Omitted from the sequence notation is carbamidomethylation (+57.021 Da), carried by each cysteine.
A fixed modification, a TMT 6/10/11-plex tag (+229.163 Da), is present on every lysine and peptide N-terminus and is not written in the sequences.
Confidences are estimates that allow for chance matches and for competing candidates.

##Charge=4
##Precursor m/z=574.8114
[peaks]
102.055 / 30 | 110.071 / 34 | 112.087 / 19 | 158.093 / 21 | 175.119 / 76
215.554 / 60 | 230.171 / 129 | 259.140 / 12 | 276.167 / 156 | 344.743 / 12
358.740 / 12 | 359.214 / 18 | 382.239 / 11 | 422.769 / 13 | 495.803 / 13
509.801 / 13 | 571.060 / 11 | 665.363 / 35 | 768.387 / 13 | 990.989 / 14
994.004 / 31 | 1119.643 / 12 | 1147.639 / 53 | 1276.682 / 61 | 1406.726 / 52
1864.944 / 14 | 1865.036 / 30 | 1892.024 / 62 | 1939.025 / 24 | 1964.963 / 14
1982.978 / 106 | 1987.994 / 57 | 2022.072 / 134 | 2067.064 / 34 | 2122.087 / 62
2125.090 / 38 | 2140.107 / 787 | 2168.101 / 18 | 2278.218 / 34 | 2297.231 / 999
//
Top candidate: EKQSSEEEEKETR - confident, 99%
Calculated mass: 2295.2163 Da | Precursor error: +0.1 ppm | Intensity explained: 21% | Source protein: Zinc transporter SLC39A7 (SLC39A7, Q92504) | Organism: Homo sapiens | Measured neutral mass: 2295.216 Da
Peak annotations:
102.055	imm E
112.087	imm R-NH3
158.093	y1-NH3
175.119	y1
230.171	cleaved tag
259.140	y2-NH3
276.167	y2
358.740	b2^2
359.214	b1
422.769	b3^2
509.801	b5^2
1119.643	a6
1147.639	b6
1276.682	b7
1892.024	b10

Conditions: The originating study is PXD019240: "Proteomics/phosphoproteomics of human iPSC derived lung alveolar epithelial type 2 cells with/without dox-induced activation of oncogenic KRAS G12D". Source species: Homo sapiens. The sample: strain: iPSC line with NKX2-1 GFP and SFTPC tdTomato reporters; material: iPSC-derived alveolar epithelial type 2 cells; genotype: doxycycline-inducible KRAS G12D in AAVS1; extract: whole proteome; tmt mix: doxycycline vs vehicle. The proteins underwent trypsin digestion. The measurements were made on Q Exactive HF-X. Processing: isotope clusters collapsed and converted to charge 1; other peaks left as measured.